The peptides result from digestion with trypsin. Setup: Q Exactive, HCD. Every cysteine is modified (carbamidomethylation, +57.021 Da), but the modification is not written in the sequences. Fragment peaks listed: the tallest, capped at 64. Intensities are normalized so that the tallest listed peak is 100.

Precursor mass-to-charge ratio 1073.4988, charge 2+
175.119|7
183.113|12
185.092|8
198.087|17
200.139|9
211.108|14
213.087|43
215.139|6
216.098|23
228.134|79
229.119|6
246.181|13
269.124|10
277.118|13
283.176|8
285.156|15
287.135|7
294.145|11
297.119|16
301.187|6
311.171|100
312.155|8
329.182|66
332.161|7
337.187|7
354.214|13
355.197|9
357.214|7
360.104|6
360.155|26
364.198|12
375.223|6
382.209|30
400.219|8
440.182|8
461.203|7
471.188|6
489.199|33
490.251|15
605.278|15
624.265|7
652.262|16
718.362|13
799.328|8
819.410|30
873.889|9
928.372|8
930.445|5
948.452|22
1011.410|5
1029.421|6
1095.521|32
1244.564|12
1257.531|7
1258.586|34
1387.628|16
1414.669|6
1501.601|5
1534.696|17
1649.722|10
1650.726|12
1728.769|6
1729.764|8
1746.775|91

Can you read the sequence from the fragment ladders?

Given a precursor m/z of 1073.4988 and a charge of 2+, the neutral mass equals 2144.983 Da.

y ions: C-terminus first, starting mass water plus a proton (19.018):
y2 246.181: +227.163 = possibly K + V
y3 375.223: +129.042 = E
y4 490.251: +115.028 = D
y5 605.278: +115.027 = D
y6 718.362: +113.084 = L/I
y7 819.410: +101.048 = T
y8 948.452: +129.042 = E
y9 1095.521: +147.069 = F
y10 1258.586: +163.065 = Y
y11 1387.628: +129.042 = E
y12 1534.696: +147.068 = F
y13 1649.722: +115.026 = D
y14 1746.775: +97.053 = P
Whole peptide (MH+) minus the last y ion: 399.22 = an unassigned stretch

Reading the b ions from the N-terminus, with a proton (1.007) as the start:
b2 228.134: +227.127 = possibly A + R, or L/I + N, or Q + V
b3 329.182: +101.048 = T
b4 400.219: +71.037 = A

Sequence with mass gaps: <gap 227.127>TAPDFEYFETLDDE<gap 227.163>. Mass does not tell L from I, so L stands for either.

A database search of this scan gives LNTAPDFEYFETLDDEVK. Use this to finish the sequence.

LN accounts for the 227.127 gap (calc. 227.127).
VK accounts for the 227.163 gap (calc. 227.163).
The whole peptide comes to 2144.979 Da, against 2144.983 measured.

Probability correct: 99%
Assignments:
246.181: y2 +VK
375.223: y3 +E
490.251: y4 +D
605.278: y5 +D
718.362: y6 +L
819.410: y7 +T
948.452: y8 +E
1095.521: y9 +F
1258.586: y10 +Y
1387.628: y11 +E
1534.696: y12 +F
1649.722: y13 +D
1746.775: y14 +P
873.889: y14²⁺
228.134: b2 +LN
329.182: b3 +T
400.219: b4 +A
357.214: y3-H2O
930.445: y8-H2O
1728.769: y14-H2O
211.108: b2-NH3
311.171: b3-H2O
312.155: b3-NH3
382.209: b4-H2O
200.139: a2
301.187: a3
185.092: internal PD-CO
198.087: internal NT-H2O
213.087: internal PD
215.139: internal TL
216.098: internal NT
229.119: internal LD
269.124: internal NTA-H2O
277.118: internal FE
287.135: internal NTA
360.104: internal DDE
360.155: internal PDF
440.182: internal FEY
489.199: internal PDFE
652.262: internal PDFEY
799.328: internal PDFEYF
1650.726: y13 M+1
1729.764: y14-H2O M+1